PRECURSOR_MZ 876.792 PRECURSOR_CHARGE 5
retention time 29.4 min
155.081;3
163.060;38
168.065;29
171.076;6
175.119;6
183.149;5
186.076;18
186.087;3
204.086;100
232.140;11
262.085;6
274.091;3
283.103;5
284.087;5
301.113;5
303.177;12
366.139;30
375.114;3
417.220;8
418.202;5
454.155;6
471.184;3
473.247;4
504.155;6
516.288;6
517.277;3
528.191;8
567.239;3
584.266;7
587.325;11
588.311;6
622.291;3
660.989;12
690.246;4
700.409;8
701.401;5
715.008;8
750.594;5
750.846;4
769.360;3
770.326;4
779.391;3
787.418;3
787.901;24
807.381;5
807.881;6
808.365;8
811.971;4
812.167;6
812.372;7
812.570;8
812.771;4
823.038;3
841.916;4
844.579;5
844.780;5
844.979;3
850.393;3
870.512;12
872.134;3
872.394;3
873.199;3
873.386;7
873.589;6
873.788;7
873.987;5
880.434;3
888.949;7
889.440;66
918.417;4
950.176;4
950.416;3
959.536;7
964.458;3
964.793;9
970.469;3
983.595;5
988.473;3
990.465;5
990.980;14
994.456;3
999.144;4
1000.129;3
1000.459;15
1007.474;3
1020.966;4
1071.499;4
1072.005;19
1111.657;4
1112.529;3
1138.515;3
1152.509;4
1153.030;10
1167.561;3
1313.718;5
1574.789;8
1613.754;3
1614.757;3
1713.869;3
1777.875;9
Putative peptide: unassigned

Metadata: Proteins were subjected to digestion with trypsin. Dissociation method: HCD.